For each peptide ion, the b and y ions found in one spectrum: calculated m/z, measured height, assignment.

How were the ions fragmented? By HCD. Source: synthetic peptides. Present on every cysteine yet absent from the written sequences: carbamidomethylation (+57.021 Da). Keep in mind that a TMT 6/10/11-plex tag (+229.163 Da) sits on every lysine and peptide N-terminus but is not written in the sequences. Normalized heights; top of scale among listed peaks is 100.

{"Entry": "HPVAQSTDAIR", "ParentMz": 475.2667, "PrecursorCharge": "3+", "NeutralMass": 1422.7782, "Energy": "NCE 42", "peaks": [[175.119, 26, "y(1)"], [184.118, 6, "b(1)++"], [232.645, 5, "b(2)++"], [282.179, 6, "b(3)++"], [288.203, 3, "y(2)"], [317.697, 4, "b(4)++"], [359.240, 28, "y(3)"], [367.229, 100, "b(1)"], [464.282, 4, "b(2)"], [474.267, 7, "y(4)"], [563.350, 8, "b(3)"], [575.315, 7, "y(5)"], [634.387, 5, "b(4)"], [662.347, 18, "y(6)"], [790.405, 5, "y(7)"], [861.442, 12, "y(8)"]]}

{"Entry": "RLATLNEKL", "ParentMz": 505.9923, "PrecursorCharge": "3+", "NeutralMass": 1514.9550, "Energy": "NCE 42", "peaks": [[132.102, 13, "y(1)"], [193.639, 39, "b(1)++"], [250.181, 7, "b(2)++"], [285.700, 13, "b(3)++"], [336.224, 43, "b(4)++"], [386.271, 29, "b(1)"], [392.766, 19, "b(5)++"], [449.787, 63, "b(6)++"], [489.360, 100, "y(2)"], [499.355, 11, "b(2)"], [514.309, 37, "b(7)++"], [618.402, 48, "y(3)"], [671.440, 34, "b(4)"], [692.937, 2, "b(8)++"], [732.445, 60, "y(4)"], [784.524, 11, "b(5)"], [845.529, 11, "y(5)"], [898.567, 17, "b(6)"], [946.577, 4, "y(6)"], [1017.614, 4, "y(7)"], [1027.610, 17, "b(7)"], [1130.698, 2, "y(8)"]]}

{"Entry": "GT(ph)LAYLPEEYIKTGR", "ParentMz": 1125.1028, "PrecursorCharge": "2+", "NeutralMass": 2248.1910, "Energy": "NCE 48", "peaks": [[175.119, 29, "y(1)"], [232.140, 19, "y(2)"], [287.192, 100, "b(1)"], [333.188, 22, "y(3)"], [468.206, 14, "b(2)"], [652.327, 18, "b(4)"], [690.446, 24, "y(4)"], [803.530, 14, "y(5)"], [966.593, 25, "y(6)"], [1095.636, 11, "y(7)"], [1321.731, 23, "y(9)"]]}

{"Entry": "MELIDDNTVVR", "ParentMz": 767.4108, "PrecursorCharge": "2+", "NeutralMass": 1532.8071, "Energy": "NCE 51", "peaks": [[175.119, 65, "y(1)"], [274.187, 10, "y(2)"], [361.211, 40, "b(1)"], [373.256, 5, "y(3)"], [474.303, 3, "y(4)"], [490.253, 100, "b(2)"], [588.346, 12, "y(5)"], [603.337, 51, "b(3)"], [703.373, 5, "y(6)"], [716.421, 8, "b(4)"], [818.400, 1, "y(7)"], [831.448, 10, "b(5)"], [946.475, 12, "b(6)"], [1060.518, 2, "b(7)"]]}

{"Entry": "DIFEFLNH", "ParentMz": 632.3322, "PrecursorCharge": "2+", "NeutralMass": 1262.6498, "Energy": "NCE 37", "peaks": [[156.077, 100, "y(1)"], [270.120, 32, "y(2)"], [345.197, 30, "b(1)"], [383.204, 4, "y(3)"], [458.281, 32, "b(2)"], [530.272, 2, "y(4)"], [605.350, 31, "b(3)"], [734.392, 100, "b(4)"], [881.461, 57, "b(5)"], [994.545, 16, "b(6)"], [1108.588, 8, "b(7)"]]}

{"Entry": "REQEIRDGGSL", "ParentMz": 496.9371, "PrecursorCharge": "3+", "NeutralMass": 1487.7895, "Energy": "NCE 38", "peaks": [[132.102, 100, "y(1)"], [193.639, 17, "b(1)++"], [219.134, 52, "y(2)"], [258.161, 21, "b(2)++"], [276.155, 2, "y(3)"], [322.190, 13, "b(3)++"], [386.711, 46, "b(4)++"], [443.253, 17, "b(5)++"], [515.314, 16, "b(2)"], [521.304, 8, "b(6)++"], [578.817, 5, "b(7)++"], [604.305, 29, "y(6)"], [607.328, 6, "b(8)++"], [635.839, 14, "b(9)++"], [679.355, 5, "b(10)++"], [717.389, 24, "y(7)"], [772.415, 5, "b(4)"], [846.432, 10, "y(8)"], [974.490, 5, "y(9)"], [1103.533, 3, "y(10)"]]}

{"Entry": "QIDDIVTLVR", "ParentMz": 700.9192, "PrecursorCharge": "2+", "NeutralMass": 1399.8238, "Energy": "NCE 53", "peaks": [[175.119, 100, "y(1)"], [274.187, 13, "y(2)"], [358.229, 60, "b(1)"], [387.271, 6, "y(3)"], [471.313, 13, "b(2)"], [488.319, 4, "y(4)"], [586.340, 18, "b(3)"], [700.472, 7, "y(6)"], [701.367, 91, "b(4)"], [814.451, 12, "b(5)"], [913.519, 2, "b(6)"]]}

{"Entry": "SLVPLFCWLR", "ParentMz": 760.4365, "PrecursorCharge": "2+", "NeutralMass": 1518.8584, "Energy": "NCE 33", "peaks": [[175.119, 34, "y(1)"], [288.203, 4, "y(2)"], [317.202, 23, "b(1)"], [430.286, 56, "b(2)"], [474.282, 5, "y(3)"], [496.263, 2, "y(7)++"], [529.355, 100, "b(3)"], [626.407, 3, "b(4)"], [634.313, 3, "y(4)"], [781.381, 6, "y(5)"], [886.560, 14, "b(6)"], [894.465, 3, "y(6)"], [991.518, 87, "y(7)"], [1046.591, 13, "b(7)"], [1090.587, 17, "y(8)"], [1203.671, 14, "y(9)"], [1232.670, 5, "b(8)"], [1345.754, 5, "b(9)"]]}

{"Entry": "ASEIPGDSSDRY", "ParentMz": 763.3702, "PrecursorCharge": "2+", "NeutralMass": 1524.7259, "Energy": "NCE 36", "peaks": [[182.081, 1, "y(1)"], [301.207, 18, "b(1)"], [338.182, 40, "y(2)"], [388.239, 13, "b(2)"], [453.209, 3, "y(3)"], [517.282, 100, "b(3)"], [540.241, 3, "y(4)"], [627.273, 72, "y(5)"], [630.366, 68, "b(4)"], [672.833, 10, "b(11)++"], [727.419, 2, "b(5)"], [742.300, 3, "y(6)"], [784.440, 3, "b(6)"], [799.322, 4, "y(7)"], [896.374, 37, "y(8)"], [899.467, 27, "b(7)"], [986.499, 3, "b(8)"], [1009.458, 13, "y(9)"], [1073.531, 1, "b(9)"], [1138.501, 4, "y(10)"], [1188.558, 9, "b(10)"], [1225.533, 13, "y(11)"]]}

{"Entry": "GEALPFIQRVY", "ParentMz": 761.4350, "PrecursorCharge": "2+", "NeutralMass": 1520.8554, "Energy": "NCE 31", "peaks": [[182.081, 2, "y(1)"], [281.150, 5, "y(2)"], [287.192, 6, "b(1)"], [416.234, 27, "b(2)"], [437.251, 6, "y(3)"], [461.761, 1, "y(7)++"], [487.271, 43, "b(3)"], [565.309, 8, "y(4)"], [600.355, 100, "b(4)"], [621.364, 93, "b(9)++"], [670.898, 40, "b(10)++"], [678.393, 6, "y(5)"], [697.408, 4, "b(5)"], [825.462, 4, "y(6)"], [844.477, 46, "b(6)"], [922.515, 79, "y(7)"], [957.561, 29, "b(7)"], [1035.599, 15, "y(8)"], [1085.619, 7, "b(8)"], [1106.636, 24, "y(9)"], [1235.678, 6, "y(10)"]]}

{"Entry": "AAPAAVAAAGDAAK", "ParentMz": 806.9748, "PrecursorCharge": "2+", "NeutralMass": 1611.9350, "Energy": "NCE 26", "peaks": [[301.207, 27, "b(1)"], [372.244, 100, "b(2)"], [376.276, 23, "y(1)"], [447.313, 10, "y(2)"], [518.350, 59, "y(3)"], [540.334, 11, "b(4)"], [611.371, 16, "b(5)"], [621.356, 9, "y(12)++"], [633.377, 4, "y(4)"], [656.875, 5, "y(13)++"], [690.398, 21, "y(5)"], [710.440, 26, "b(6)"], [761.435, 20, "y(6)"], [781.477, 17, "b(7)"], [832.473, 16, "y(7)"], [852.514, 14, "b(8)"], [903.510, 25, "y(8)"], [923.551, 9, "b(9)"], [980.573, 3, "b(10)"], [1002.578, 8, "y(9)"], [1073.615, 4, "y(10)"], [1095.600, 21, "b(11)"], [1241.705, 35, "y(12)"], [1312.742, 7, "y(13)"]]}

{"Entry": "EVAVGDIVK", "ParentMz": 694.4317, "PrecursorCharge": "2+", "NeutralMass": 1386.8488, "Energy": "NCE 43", "peaks": [[359.213, 100, "b(1)"], [376.276, 69, "y(1)"], [458.281, 62, "b(2)"], [475.344, 30, "y(2)"], [529.318, 86, "b(3)"], [588.428, 36, "y(3)"], [628.387, 29, "b(4)"], [685.408, 8, "b(5)"], [703.455, 7, "y(4)"], [760.477, 32, "y(5)"], [800.435, 71, "b(6)"], [859.545, 13, "y(6)"], [913.519, 16, "b(7)"], [930.582, 13, "y(7)"], [1012.588, 9, "b(8)"], [1029.651, 8, "y(8)"]]}

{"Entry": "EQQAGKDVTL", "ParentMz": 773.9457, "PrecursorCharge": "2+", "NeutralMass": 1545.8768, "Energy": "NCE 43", "peaks": [[132.102, 2, "y(1)"], [233.150, 6, "y(2)"], [332.218, 8, "y(3)"], [359.213, 100, "b(1)"], [487.271, 59, "b(2)"], [550.827, 8, "b(6)++"], [608.340, 75, "b(7)++"], [615.330, 59, "b(3)"], [657.875, 5, "b(8)++"], [686.367, 27, "b(4)"], [708.398, 3, "b(9)++"], [743.389, 16, "b(5)"], [804.503, 5, "y(5)"], [861.524, 14, "y(6)"], [932.561, 11, "y(7)"], [1188.679, 2, "y(9)"], [1215.673, 2, "b(7)"]]}

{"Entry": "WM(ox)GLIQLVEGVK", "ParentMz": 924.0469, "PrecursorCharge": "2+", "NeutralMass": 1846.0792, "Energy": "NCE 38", "peaks": [[376.276, 100, "y(1)"], [416.250, 63, "b(1)"], [475.344, 15, "y(2)"], [532.366, 83, "y(3)"], [563.285, 12, "b(2)"], [620.306, 8, "b(3)"], [661.408, 48, "y(4)"], [733.390, 19, "b(4)"], [760.477, 30, "y(5)"], [846.474, 14, "b(5)"], [873.561, 23, "y(6)"], [974.533, 13, "b(6)"], [1001.619, 24, "y(7)"], [1087.617, 7, "b(7)"], [1114.703, 15, "y(8)"], [1186.686, 5, "b(8)"], [1227.787, 3, "y(9)"], [1284.809, 11, "y(10)"], [1315.728, 4, "b(9)"], [1372.750, 1, "b(10)"], [1431.844, 1, "y(11)"], [1471.818, 1, "b(11)"]]}